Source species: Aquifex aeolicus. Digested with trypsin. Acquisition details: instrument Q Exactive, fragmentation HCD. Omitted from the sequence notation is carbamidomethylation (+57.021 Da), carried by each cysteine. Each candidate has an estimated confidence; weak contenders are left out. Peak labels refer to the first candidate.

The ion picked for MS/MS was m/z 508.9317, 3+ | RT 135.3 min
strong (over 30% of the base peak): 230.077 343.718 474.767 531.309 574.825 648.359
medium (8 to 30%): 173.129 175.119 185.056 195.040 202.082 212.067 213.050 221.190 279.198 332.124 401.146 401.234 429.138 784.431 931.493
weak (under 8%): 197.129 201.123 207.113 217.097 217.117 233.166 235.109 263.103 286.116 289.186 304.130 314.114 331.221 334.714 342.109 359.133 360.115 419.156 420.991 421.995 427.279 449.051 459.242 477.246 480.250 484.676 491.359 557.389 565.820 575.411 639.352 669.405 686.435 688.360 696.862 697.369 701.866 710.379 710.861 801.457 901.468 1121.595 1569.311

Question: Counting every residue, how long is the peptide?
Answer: Its length is 12 residues.

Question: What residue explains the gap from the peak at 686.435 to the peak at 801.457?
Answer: The match is aspartate (D): gap 115.022, residue mass 115.027.

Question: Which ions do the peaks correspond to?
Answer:
173.13 int(SL-CO)
175.12 y1
201.12 int(SL)
202.08 a2
207.11 int(FS-CO)
212.07 b2-H2O
213.05 b2-NH3
217.10 int(FS-H2O)
230.08 b2
235.11 int(FS)
263.10 int(FD)
279.20 y4++
331.22 y2
334.71 y5-H2O++
343.72 y5++
359.13 b3-H2O
360.12 b3-NH3
401.23 y6++
427.28 y3-NH3
474.77 y7++
531.31 y8++
557.39 y4
565.82 y9-H2O++
574.83 y9++
639.35 y10-H2O++
648.36 y10++
669.41 y5-NH3
686.44 y5
696.86 y11-NH3++
697.37 y11-NH3++ iso1
784.43 y6-NH3
801.46 y6
931.49 y7-NH3

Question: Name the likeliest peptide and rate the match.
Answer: {"DNFSLFDEILRR": "very high"}

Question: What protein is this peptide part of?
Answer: Adhesion protein (scbA, O67917), residues 275 to 286.

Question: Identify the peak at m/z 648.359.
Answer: The peak at m/z 648.359 belongs to y10++, i.e. the last 10 residues (FSLFDEILRR), charge 2+.

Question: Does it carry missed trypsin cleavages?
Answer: The count is 1, after R11.